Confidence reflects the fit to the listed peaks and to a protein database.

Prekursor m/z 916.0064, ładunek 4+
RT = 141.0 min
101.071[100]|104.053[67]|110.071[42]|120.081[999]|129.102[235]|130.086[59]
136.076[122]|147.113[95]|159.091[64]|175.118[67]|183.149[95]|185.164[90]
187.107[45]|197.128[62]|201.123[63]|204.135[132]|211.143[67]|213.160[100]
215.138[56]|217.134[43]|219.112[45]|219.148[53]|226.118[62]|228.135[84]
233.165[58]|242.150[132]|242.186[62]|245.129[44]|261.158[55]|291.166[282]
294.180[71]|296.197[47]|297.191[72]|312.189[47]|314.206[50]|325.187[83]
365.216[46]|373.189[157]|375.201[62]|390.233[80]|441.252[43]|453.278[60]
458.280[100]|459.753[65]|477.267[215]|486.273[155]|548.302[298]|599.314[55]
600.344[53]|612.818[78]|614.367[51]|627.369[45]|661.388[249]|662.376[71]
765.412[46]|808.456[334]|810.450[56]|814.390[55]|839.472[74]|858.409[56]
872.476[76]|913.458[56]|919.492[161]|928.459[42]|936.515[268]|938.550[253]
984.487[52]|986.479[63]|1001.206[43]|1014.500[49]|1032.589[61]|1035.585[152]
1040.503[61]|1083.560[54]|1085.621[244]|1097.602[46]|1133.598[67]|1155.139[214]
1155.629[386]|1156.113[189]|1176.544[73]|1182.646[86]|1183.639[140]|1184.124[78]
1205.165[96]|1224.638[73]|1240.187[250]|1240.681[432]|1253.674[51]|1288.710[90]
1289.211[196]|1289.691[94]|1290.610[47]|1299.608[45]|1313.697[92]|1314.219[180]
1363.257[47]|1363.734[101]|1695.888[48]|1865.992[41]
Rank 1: AGLMLKPQVFPLTVTNRPVMDVAFVQFLASVSGK
Confidence: firm
PTMs: none; Precursor error: +0.8 ppm; Intensity explained: 70%; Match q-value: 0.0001; Precursor neutral mass: 3659.996 Da; Residues whose order the peaks leave open: A1-L3, P7-Q8, P11-L12, T13-V14, T15-M20
Ion assignments: 147.113 [y1], 204.135 [y2], 291.166 [y3], 390.233 [y4], 477.267 [y5], 548.302 [y6], 661.388 [y7], 808.456 [y8], 936.515 [y9], 1035.585 [y10], 1182.646 [y11], 1253.674 [y12], 1083.560 [y20(2+)], 1183.639 [y22(2+)], 1288.710 [y24(2+)], 242.150 [b3], 373.189 [b4], 486.273 [b5], 614.367 [b6], 839.472 [b8], 938.550 [b9], 1085.621 [b10], 1097.602 [b20(2+)], 1155.139 [b21(2+)], 1240.187 [b23(2+)], 1313.697 [b24(2+)], 1363.257 [b25(2+)], 129.102 [y1-H2O], 130.086 [y1-NH3], 187.107 [y2-NH3], 919.492 [y9-NH3], 459.753 [y9-H2O(2+)], 101.071 [a2], 458.280 [a5], 183.149 [int(PL-CO)], 197.128 [int(PV)], 201.123 [int(TV)], 211.143 [int(PL)], 215.138 [int(LT)], 217.134 [int(FP-CO)], 219.112 [int(AF)], 226.118 [int(PQ)], 228.135 [int(QV)], 233.165 [int(FL-CO)], 242.186 [int(LK)], 245.129 [int(FP)], 261.158 [int(FL)], 294.180 [int(PLT-H2O)], 312.189 [int(PLT)], 325.187 [int(PQV)], 375.201 [int(QVF)], 104.053 [immonium M], 120.081 [immonium F], 1240.681 [b23(2+) M+1], 1289.211 [y24(2+) M+1]
Likely also present: IVTIAEPFNTELQLWQMQSFFAK (3+), giving 213.160 [b2], 314.206 [b3], 365.216 [y3], 599.314 [y5], 627.369 [b6], 986.479 [y8]

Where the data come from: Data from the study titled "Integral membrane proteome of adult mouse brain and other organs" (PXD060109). The sample originates from Mus musculus. Experimental condition: genotype: wild type; material: intestine; extract: integral membrane fraction (carbonate-extracted); time: adult. Peptides were generated by digestion with trypsin.